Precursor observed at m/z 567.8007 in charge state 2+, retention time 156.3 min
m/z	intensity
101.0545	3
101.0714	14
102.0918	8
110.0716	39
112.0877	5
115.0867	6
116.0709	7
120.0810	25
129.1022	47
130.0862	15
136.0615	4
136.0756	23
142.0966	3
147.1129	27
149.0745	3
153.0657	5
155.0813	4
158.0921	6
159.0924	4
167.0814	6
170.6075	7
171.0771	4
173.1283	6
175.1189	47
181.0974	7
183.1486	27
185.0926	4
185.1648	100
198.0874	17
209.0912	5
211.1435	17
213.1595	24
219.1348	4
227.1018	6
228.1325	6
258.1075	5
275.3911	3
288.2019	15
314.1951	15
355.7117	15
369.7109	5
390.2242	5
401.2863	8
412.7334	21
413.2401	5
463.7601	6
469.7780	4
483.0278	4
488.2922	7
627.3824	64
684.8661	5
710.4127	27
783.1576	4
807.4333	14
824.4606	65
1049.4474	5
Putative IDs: {"VINT[Phospho]PEILR": "almost certain"}
Chemical formula: C47H84N13O17P; Precursor mass error: +2.0 ppm; Bond coverage: 5 of 8; Protein: Disintegrin and metalloproteinase domain-containing protein 19 (ADAM19, Q9H013); Residues: 776-784; Protein's organism: Homo sapiens
Marked peaks:
101.0545	3	unknown
101.0714	14	unknown
102.0918	8	unknown
110.0716	39	unknown
112.0877	5	immonium R-NH3
115.0867	6	unknown
116.0709	7	unknown
120.0810	25	unknown
129.1022	47	unknown
130.0862	15	unknown
136.0615	4	unknown
136.0756	23	unknown
142.0966	3	unknown
147.1129	27	unknown
149.0745	3	unknown
153.0657	5	unknown
155.0813	4	unknown
158.0921	6	y1-NH3+
159.0924	4	unknown
167.0814	6	unknown
170.6075	7	unknown
171.0771	4	unknown
173.1283	6	unknown
175.1189	47	y1+
181.0974	7	unknown
183.1486	27	unknown
185.0926	4	unknown
185.1648	100	a2+
198.0874	17	unknown
209.0912	5	int PE-H2O
211.1435	17	unknown
213.1595	24	b2+
219.1348	4	unknown
227.1018	6	int PE
228.1325	6	int IN
258.1075	5	unknown
275.3911	3	unknown
288.2019	15	y2+
314.1951	15	y5++
355.7117	15	y6-H3PO4++
369.7109	5	unknown
390.2242	5	unknown
401.2863	8	y3+
412.7334	21	y7-H3PO4++
413.2401	5	unknown
463.7601	6	unknown
469.7780	4	unknown
483.0278	4	unknown
488.2922	7	unknown
627.3824	64	y5+
684.8661	5	unknown
710.4127	27	y6-H3PO4+
783.1576	4	unknown
807.4333	14	unknown
824.4606	65	y7-H3PO4+
1049.4474	5	unknown

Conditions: Sample source (organism): Homo sapiens. Digestion of the proteins employed trypsin. Instrument: Q Exactive Plus, HCD.